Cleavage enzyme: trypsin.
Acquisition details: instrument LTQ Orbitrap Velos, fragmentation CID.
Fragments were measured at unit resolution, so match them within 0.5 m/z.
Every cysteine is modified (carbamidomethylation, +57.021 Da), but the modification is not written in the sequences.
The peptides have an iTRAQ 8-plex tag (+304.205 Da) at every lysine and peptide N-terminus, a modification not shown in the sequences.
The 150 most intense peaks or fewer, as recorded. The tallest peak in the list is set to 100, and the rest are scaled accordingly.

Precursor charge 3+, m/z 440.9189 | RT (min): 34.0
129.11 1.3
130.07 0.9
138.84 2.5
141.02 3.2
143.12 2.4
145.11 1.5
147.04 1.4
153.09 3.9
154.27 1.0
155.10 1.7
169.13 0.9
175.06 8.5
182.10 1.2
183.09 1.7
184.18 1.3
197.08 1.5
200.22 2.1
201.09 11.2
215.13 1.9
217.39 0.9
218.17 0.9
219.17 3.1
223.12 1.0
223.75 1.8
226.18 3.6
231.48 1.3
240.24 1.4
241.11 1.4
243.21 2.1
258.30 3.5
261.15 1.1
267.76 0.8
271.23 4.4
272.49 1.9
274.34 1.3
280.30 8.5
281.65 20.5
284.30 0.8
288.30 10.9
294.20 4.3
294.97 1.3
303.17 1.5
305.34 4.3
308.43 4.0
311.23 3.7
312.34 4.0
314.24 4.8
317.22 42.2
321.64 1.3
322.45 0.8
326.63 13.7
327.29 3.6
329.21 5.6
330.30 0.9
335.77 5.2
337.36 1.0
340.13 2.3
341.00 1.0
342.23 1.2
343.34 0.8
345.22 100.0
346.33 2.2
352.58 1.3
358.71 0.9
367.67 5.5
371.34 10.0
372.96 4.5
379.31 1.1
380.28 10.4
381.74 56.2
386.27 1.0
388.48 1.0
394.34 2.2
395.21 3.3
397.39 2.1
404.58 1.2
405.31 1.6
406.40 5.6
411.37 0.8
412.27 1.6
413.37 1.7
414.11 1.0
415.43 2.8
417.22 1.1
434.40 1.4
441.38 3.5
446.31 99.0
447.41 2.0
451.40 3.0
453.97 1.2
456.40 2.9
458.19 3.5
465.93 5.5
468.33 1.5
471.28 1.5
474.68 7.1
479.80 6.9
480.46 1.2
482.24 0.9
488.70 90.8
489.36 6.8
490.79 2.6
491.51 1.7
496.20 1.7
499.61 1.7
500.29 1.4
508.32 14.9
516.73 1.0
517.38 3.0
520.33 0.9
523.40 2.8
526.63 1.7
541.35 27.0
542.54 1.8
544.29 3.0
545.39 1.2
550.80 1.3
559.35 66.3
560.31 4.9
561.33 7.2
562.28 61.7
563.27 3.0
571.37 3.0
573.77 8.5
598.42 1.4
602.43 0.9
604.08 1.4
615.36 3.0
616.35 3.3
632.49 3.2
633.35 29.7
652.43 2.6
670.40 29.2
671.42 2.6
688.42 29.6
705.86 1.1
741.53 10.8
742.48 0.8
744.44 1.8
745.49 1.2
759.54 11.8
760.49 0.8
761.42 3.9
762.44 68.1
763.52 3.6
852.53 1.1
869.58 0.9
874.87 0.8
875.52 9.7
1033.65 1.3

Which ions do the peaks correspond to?
175.06 = y1, 280.30 = y5++, 281.65 = b2++, 288.30 = y2, 317.22 = b3++, 345.22 = y3, 371.34 = y7-H2O++, 380.28 = y7++, 381.74 = b4++, 446.31 = y4, 447.41 = y4 iso1, 488.70 = b6++, 508.32 = b7-H2O++, 517.38 = b7++, 541.35 = y5-H2O, 542.54 = y5-H2O iso1, 544.29 = b2-H2O, 545.39 = b2-H2O iso1, 559.35 = y5, 560.31 = y5 iso1, 562.28 = b2, 563.27 = b2 iso1, 573.77 = b8++, 615.36 = b3-H2O, 616.35 = b3-NH3, 633.35 = b3, 670.40 = y6-H2O, 688.42 = y6, 759.54 = y7, 760.49 = y7 iso1, 762.44 = b4, 763.52 = b4 iso1, 875.52 = b5

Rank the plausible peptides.
1. EQAELTGIR	secure, 99%

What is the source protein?
Serine/threonine-protein phosphatase PGAM5, mitochondrial (Pgam5, Q562B5, Rattus norvegicus), residues 125 to 133.

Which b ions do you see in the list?
b2, b3, b4, b5, b6, b7 and b8.

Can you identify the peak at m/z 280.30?
The peak at m/z 280.30 belongs to y5++, i.e. the last 5 residues (LTGIR), charge 2+.